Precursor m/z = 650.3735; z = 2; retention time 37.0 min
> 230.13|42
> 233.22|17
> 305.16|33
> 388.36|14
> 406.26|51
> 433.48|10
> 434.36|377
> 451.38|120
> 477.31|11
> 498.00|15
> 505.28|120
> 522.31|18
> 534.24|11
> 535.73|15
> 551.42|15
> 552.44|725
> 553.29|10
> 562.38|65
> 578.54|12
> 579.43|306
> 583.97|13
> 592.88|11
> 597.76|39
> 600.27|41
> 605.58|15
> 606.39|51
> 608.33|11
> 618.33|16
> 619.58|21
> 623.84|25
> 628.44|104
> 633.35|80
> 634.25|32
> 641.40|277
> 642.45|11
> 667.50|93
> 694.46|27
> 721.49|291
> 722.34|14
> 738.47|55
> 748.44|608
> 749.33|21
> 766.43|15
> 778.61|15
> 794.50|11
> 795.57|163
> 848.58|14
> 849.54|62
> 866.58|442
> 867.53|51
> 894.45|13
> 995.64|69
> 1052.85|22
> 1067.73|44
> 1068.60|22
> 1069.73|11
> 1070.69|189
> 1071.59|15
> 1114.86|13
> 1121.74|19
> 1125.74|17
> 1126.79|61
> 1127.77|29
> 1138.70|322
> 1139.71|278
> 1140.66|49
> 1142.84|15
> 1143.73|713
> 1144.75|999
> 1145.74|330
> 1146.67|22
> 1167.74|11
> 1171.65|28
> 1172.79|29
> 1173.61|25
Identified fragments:
y1 +K(tmtpro): 451.38
y3 +GA: 579.43
y4 +D: 694.46
y5 +T: 795.57
y6 +A: 866.58
b1 +(tmtpro)-E: 434.36
b2 +A: 505.28
b3 +T: 606.39
b4 +D: 721.49
y3-NH3: 562.38
a1: 406.26
precursor-H2O^2: 641.40
b4 isotope: 722.34
y6 isotope: 867.53
Candidate sequences:
* (tmtpro)-EATDGAK(tmtpro) (very strong, 99%)
Elemental formula: C43[13C]14H96N10[15N]4O19
Calculated mass: 1298.7327 Da
Precursor mass error: -0.2 ppm
Intensity explained: 30%
Bonds covered: 5 of 6
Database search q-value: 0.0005
Protein match: ATPase (DEJ46_31325, A0A5P2AY35)
Position in protein: 119-125
Observed mass: 1298.732 Da
Order not shown by the fragments: G5-A6

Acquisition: Sample species: Streptomyces venezuelae. Sample details: strain: NRRL B-65442; material: mycelium from agar colonies; time: 5 days; mixed channels: wild type and mtrA deletion, each on MYM agar and R2YE agar; genome: NZ_CP018074.1. Protein cleavage by trypsin. Which instrument and fragmentation? Orbitrap Eclipse and CID. Low-resolution MS/MS; allow 0.5 m/z on fragment masses.